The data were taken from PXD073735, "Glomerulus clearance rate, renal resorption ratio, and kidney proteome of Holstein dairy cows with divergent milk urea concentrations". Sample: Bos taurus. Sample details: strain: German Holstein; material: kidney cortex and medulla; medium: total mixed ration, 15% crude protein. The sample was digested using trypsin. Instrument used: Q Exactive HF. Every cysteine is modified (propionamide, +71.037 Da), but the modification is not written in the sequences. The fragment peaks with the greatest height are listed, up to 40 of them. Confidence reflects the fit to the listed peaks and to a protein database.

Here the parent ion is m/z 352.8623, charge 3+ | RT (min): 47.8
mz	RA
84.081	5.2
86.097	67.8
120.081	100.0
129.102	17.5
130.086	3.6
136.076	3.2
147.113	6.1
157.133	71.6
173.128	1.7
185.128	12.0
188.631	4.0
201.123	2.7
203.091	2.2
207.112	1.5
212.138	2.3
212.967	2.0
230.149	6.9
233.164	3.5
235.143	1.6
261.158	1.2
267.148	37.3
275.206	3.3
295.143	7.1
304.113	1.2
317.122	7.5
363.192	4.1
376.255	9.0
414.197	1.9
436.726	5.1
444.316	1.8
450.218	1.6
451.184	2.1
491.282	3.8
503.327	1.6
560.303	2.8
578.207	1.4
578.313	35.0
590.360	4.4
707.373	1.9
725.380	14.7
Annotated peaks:
- 147.113: y1 +K
- 275.206: y2 +K
- 376.255: y3 +T
- 188.631: y3²⁺
- 491.282: y4 +D
- 578.313: y5 +S
- 725.380: y6 +F
- 363.192: y6²⁺
- 436.726: y7²⁺ +F
- 185.128: b2 +AI
- 129.102: y1-H2O
- 130.086: y1-NH3
- 560.303: y5-H2O
- 707.373: y6-H2O
- 157.133: a2
- 212.138: internal TK-H2O
- 230.149: internal TK
- 233.164: internal IF-CO
- 261.158: internal IF
- 267.148: internal FF-CO
- 295.143: internal FF
- 304.113: internal SDT
- 451.184: internal FSDT
- 84.081: K-NH3 immonium
- 86.097: L/I immonium
- 120.081: F immonium
Putative peptide: AIFFSDTKK
Chance of being right: 0.99
Other candidates: none close
Modifications: none | Elemental formula: C50H77N11O14 | Calculated monoisotopic mass: 1055.5651 Da | Precursor error: -0.1 ppm